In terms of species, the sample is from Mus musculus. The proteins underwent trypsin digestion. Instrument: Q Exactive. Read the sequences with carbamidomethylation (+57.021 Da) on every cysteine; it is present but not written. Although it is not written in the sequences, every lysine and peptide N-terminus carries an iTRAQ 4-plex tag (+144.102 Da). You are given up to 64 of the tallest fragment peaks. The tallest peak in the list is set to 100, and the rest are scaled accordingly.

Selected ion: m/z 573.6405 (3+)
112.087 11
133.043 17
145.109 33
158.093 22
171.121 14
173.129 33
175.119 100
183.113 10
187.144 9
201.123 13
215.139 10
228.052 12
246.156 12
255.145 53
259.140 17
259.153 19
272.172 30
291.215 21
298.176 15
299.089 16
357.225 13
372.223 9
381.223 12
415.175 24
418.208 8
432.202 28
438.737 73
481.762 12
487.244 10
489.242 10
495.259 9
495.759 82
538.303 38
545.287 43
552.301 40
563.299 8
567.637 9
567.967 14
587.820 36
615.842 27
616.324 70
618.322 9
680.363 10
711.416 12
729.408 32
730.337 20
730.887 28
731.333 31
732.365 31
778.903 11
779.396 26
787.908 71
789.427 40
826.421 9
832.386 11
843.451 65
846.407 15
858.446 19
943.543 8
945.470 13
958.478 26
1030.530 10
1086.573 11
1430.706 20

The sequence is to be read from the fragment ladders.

The precursor has m/z 573.6405 and charge 3+, which gives a neutral mass of 1717.900 Da.

Start at 19.018 (water plus a proton) and follow the y series from the C-terminus:
y1 175.119: +156.101 = R
y2 272.172: +97.053 = P
y3 432.202: +160.030 = C(+57.02)
y4 545.287: +113.085 = L/I
y5 616.324: +71.037 = A
y6 729.408: +113.084 = L/I
y7 843.451: +114.043 = N
y8 958.478: +115.027 = D
Mass difference, last y ion to MH+: 760.43 = an unresolved gap

Starting from a proton (1.007), the b series reads from the N-terminus:
b1 259.153: +258.146 = N with the terminal +144.10
b3 489.242: +230.089 = maybe E + T, or M + V; order not shown

b 489.242 plus y 958.478 differs from the neutral mass plus two protons by 272.19 = K(+144.10)

Sequence with mass gaps: N[gap 230.089]KDNLALCPR. Each L may be isoleucine.

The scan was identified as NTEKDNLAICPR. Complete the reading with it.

230.089 Da is TE, whose residues add up to 230.090.
Peptide mass: 1717.902 Da (calculated).

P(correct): 0.99
Fragment matches:
- imm R-NH3, 112.087
- imm C(cam), 133.043
- tag ion, 145.109
- y1-NH3, 158.093
- y1, 175.119
- y2-NH3, 255.145
- b1, 259.153
- y2, 272.172
- b4^2+, 381.223
- y3-NH3, 415.175
- y3, 432.202
- b5^2+, 438.737
- b6-NH3^2+, 487.244
- b3, 489.242
- b6^2+, 495.759
- y4, 545.287
- b7^2+, 552.301
- precursor-H2O^3+, 567.637
- precursor-NH3^3+, 567.967
- b8^2+, 587.820
- y9^2+, 615.842
- y5, 616.324
- internal-TEKD, 618.322
- y10^2+, 680.363
- y6, 729.408
- y11^2+, 730.887
- y7-NH3, 826.421
- y7, 843.451
- y8, 958.478
- b7-NH3, 1086.573